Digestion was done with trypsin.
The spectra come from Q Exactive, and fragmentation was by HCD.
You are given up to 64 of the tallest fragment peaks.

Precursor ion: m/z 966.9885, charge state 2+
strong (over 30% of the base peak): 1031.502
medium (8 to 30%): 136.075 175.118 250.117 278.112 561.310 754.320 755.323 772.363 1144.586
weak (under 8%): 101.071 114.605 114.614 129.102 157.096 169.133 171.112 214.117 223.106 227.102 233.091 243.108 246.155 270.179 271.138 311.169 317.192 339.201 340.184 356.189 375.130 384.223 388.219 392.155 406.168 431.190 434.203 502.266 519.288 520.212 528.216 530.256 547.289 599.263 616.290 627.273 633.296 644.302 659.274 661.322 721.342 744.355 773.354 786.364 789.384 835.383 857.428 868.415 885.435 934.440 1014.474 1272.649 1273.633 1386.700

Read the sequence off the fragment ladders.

The precursor at m/z 966.9885 with charge 2+ has a neutral mass of 1931.962 Da.

Start at 19.018 (water plus a proton) and follow the y series from the C-terminus:
y1 175.118: +156.100 = R
y2 246.155: +71.037 = A
y3 317.192: +71.037 = A
y5 561.310: +244.118 = a gap, perhaps F + P, or L/I + M
y6 721.342: +160.032 = C(+57.02)
y7 835.383: +114.041 = N
y8 934.440: +99.057 = V
y9 1031.502: +97.062 = P
y10 1144.586: +113.084 = L/I
y11 1272.649: +128.063 = Q
y12 1386.700: +114.051 = N
Between the last y ion and the whole peptide (MH+): 546.27 = a gap of unknown composition

The b series is read from the N-terminus and starts from a proton (1.007):
b2 171.112: +170.105 = a gap, perhaps A + V, or G + L/I
b3 270.179: +99.067 = V
b4 384.223: +114.044 = N
b5 547.289: +163.066 = Y
b6 661.322: +114.033 = N
b7 789.384: +128.062 = Q

These singly charged ions give only part of the sequence: <170.105>VNYNQLPVNC[Carbamidomethyl]<244.118>AAR. L is written for L/I.

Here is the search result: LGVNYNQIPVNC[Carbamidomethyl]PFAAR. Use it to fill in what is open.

170.105: LG, 170.106 by calculation
244.118: PF, 244.121 by calculation
Its calculated mass is 1931.968 Da, and the precursor gives 1931.962.

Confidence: 99%
Fragment ions:
* 175.118 = y1+
* 246.155 = y2+
* 317.192 = y3+
* 561.310 = y5+
* 721.342 = y6+
* 835.383 = y7+
* 934.440 = y8+
* 1031.502 = y9+
* 1144.586 = y10+
* 1272.649 = y11+
* 1386.700 = y12+
* 171.112 = b2+
* 270.179 = b3+
* 384.223 = b4+
* 547.289 = b5+
* 661.322 = b6+
* 789.384 = b7+
* 1014.474 = y9-NH3+
* 530.256 = b5-NH3+
* 644.302 = b6-NH3+
* 772.363 = b7-NH3+
* 885.435 = b8-NH3+
* 519.288 = a5+
* 129.102 = internal GV-CO
* 157.096 = internal GV
* 214.117 = internal VN
* 243.108 = internal NQ
* 250.117 = internal NY-CO
* 271.138 = internal GVN
* 278.112 = internal NY
* 311.169 = internal PVN
* 339.201 = internal QIP
* 356.189 = internal NQI
* 392.155 = internal NYN
* 406.168 = internal YNQ
* 434.203 = internal GVNY
* 520.212 = internal NYNQ
* 101.071 = imm(Q)
* 136.075 = imm(Y)